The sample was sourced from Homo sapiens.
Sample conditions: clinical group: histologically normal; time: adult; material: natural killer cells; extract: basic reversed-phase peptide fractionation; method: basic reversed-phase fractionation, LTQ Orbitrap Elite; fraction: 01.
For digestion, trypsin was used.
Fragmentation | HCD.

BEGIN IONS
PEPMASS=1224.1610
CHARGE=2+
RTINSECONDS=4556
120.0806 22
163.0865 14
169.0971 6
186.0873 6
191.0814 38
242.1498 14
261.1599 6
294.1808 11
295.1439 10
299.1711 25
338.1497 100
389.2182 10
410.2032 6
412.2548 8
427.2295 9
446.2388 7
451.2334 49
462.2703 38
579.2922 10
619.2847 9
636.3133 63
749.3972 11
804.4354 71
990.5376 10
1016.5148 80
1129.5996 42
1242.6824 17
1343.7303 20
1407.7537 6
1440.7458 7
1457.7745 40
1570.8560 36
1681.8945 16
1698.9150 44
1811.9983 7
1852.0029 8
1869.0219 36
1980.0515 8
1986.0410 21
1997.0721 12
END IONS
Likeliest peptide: [Carbamyl]-FFLQGIQLNTILPDARDPAFK (prob. 0.99)
Elemental formula: C114H175N29O31; Calculated monoisotopic mass: 2446.3009 Da; Precursor error: +2.7 ppm; Share of listed intensity explained: 98%; Cleavages seen: 15 of 20; Taxon: Homo sapiens; Observed mass: 2446.307 Da
Fragment annotation: 120.0806 = imm F; 163.0865 = a1; 169.0971 = int. PA; 186.0873 = int. QG; 191.0814 = b1; 242.1498 = int. LQ; 261.1599 = int. FL; 294.1808 = y2; 299.1711 = int. LQG; 338.1497 = b2; 389.2182 = int. FLQ; 412.2548 = int. LQGI; 427.2295 = int. QGIQ; 446.2388 = int. FLQG; 451.2334 = b3; 462.2703 = y4; 579.2922 = b4; 619.2847 = b5-NH3; 636.3133 = b5; 749.3972 = b6; 804.4354 = y7; 990.5376 = b8; 1016.5148 = y9; 1129.5996 = y10; 1242.6824 = y11; 1343.7303 = y12; 1440.7458 = y13-NH3; 1457.7745 = y13; 1570.8560 = y14; 1681.8945 = y15-NH3; 1698.9150 = y15; 1811.9983 = y16; 1852.0029 = y17-NH3; 1869.0219 = y17; 1980.0515 = y18-NH3; 1986.0410 = b17; 1997.0721 = y18